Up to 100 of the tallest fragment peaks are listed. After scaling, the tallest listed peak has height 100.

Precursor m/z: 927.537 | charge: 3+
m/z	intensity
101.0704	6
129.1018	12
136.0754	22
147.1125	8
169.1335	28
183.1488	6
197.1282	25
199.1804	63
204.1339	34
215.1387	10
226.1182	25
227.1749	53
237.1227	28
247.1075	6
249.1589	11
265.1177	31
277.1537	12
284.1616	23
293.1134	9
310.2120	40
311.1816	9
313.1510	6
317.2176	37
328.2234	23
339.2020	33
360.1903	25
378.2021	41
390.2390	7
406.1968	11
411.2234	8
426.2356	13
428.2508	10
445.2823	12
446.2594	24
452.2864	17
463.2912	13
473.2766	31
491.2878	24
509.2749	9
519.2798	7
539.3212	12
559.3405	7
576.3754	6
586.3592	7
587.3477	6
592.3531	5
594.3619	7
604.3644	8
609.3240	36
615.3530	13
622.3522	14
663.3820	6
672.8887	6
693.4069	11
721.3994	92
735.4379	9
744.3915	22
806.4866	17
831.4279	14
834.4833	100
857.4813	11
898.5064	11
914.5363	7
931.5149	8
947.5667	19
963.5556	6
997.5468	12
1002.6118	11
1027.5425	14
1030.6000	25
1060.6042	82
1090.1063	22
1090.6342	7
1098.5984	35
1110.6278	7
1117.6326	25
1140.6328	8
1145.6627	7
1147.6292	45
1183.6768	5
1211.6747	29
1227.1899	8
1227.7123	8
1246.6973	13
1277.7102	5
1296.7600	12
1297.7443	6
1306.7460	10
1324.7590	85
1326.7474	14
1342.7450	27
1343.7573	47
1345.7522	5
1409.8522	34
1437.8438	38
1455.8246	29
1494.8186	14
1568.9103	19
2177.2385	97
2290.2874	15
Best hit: LLTYLPGRPIAELPVSPQLLYEIGK
Conf.: 99%
Mods: none | Theoretical neutral mass: 2779.5888 Da | Share of listed intensity explained: 68% | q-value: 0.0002 | Residues whose order the peaks leave open: P6-R8, P9-E12, Q18-L20
Ion assignments:
| m/z | ion |
|---|---|
| 101.0704 | imm Q |
| 129.1018 | y1-H2O |
| 136.0754 | imm Y |
| 147.1125 | y1 |
| 169.1335 | internal-PV-CO |
| 197.1282 | internal-PV |
| 199.1804 | a2 |
| 204.1339 | y2 |
| 215.1387 | internal-LT |
| 226.1182 | internal-PQ |
| 227.1749 | b2 |
| 237.1227 | internal-TY-CO |
| 247.1075 | internal-TY-H2O |
| 249.1589 | internal-YL-CO |
| 265.1177 | internal-TY |
| 277.1537 | internal-YL |
| 284.1616 | internal-PVS |
| 293.1134 | internal-YE |
| 310.2120 | b3-H2O |
| 311.1816 | internal-PGR |
| 313.1510 | internal-SPQ |
| 317.2176 | y3 |
| 328.2234 | b3 |
| 339.2020 | internal-PQL |
| 360.1903 | internal-LTY-H2O |
| 378.2021 | internal-LTY |
| 390.2390 | internal-LLY |
| 406.1968 | internal-LYE |
| 411.2234 | internal-PIAE |
| 426.2356 | internal-SPQL |
| 428.2508 | y4-H2O |
| 446.2594 | y4 |
| 452.2864 | internal-PQLL |
| 463.2912 | a4 |
| 473.2766 | b4-H2O |
| 491.2878 | b4 |
| 519.2798 | internal-LLYE |
| 576.3754 | a5 |
| 586.3592 | b5-H2O |
| 592.3531 | internal-PGRPIA |
| 604.3644 | b5 |
| 609.3240 | y5 |
| 615.3530 | internal-PQLLY |
| 622.3522 | internal-PVSPQL |
| 663.3820 | y12-H2O++ |
| 744.3915 | internal-PQLLYE |
| 914.5363 | b8 |
| 963.5556 | y8 |
| 1060.6042 | y9 |
| 1145.6627 | y21++ |
| 1147.6292 | y10 |
| 1227.1899 | y22++ |
| 1246.6973 | y11 |
| 1277.7102 | y23++ |
| 1296.7600 | a12 |
| 1306.7460 | b12-H2O |
| 1324.7590 | b12 |
| 1326.7474 | y12-NH3 |
| 1343.7573 | y12 |
| 1409.8522 | a13 |
| 1437.8438 | b13 |
| 2177.2385 | y20 |
| 2290.2874 | y21 |

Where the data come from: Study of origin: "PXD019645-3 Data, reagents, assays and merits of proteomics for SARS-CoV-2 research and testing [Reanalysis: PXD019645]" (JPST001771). Protein cleavage by trypsin. Mass spectrometer used: Orbitrap Fusion Lumos.